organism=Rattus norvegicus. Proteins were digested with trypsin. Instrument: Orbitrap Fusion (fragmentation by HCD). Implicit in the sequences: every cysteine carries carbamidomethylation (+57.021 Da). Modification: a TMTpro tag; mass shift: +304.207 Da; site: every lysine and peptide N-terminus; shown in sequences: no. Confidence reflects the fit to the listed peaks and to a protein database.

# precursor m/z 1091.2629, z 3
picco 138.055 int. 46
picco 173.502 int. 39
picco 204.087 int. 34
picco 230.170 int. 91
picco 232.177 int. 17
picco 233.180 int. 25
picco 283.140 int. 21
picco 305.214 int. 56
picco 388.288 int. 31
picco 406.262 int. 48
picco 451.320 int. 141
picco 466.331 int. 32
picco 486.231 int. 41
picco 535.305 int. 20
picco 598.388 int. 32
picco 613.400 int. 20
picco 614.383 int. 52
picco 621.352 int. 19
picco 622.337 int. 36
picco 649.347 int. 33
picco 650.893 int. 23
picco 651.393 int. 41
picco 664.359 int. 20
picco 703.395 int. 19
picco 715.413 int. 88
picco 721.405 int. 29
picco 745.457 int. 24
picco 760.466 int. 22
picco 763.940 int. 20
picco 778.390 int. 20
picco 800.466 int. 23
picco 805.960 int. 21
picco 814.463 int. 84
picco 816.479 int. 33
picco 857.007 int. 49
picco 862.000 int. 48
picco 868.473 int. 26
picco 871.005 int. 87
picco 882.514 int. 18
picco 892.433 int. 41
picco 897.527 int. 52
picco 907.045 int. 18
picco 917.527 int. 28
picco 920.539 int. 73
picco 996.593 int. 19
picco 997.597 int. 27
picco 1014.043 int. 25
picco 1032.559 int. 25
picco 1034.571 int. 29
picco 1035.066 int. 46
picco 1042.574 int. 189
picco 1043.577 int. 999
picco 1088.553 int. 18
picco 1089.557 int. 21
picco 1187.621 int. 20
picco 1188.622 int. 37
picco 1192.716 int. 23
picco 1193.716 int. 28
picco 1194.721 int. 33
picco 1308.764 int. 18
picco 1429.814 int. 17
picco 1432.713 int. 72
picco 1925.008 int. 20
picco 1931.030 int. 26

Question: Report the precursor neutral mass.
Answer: 3270.767 Da, calculated as (m/z − 1.00728) × 3.

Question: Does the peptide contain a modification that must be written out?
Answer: The answer is no.

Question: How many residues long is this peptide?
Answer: The peptide is 21 residues long.

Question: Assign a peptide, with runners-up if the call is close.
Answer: TESVFKEPTLVPESSDTTTYK
Assignment confidence: very strong, 99%

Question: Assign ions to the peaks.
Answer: 451.320 -> y(1), 715.413 -> b(7) 2+, 871.005 -> b(10) 2+, 814.463 -> b(9) 2+, 920.539 -> b(11) 2+, 1432.713 -> y(10), 305.214 -> intact tag, 614.383 -> y(2), 406.262 -> b(1), 862.000 -> b(10)-H2O 2+, 622.337 -> b(3), 816.479 -> y(4), 721.405 -> b(4), 917.527 -> y(5), 868.473 -> b(5), 1032.559 -> y(6), 650.893 -> b(6) 2+, 763.940 -> b(8) 2+, 535.305 -> b(2), 703.395 -> b(4)-H2O, 1429.814 -> b(7)

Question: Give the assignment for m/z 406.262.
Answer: m/z 406.262 is b(1): the first residue (T), charge 1+.

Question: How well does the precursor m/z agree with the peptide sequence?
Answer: Calculated m/z 1091.2637 implies an error of -0.7 ppm.

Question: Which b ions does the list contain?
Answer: b1, b2, b3, b4, b5, b6, b7, b8, b9, b10 and b11.

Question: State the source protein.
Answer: NADH dehydrogenase [ubiquinone] flavoprotein 3, mitochondrial (Ndufv3, Q6PCU8), residues 52 to 72; the same sequence is also encoded elsewhere (other genes: 1).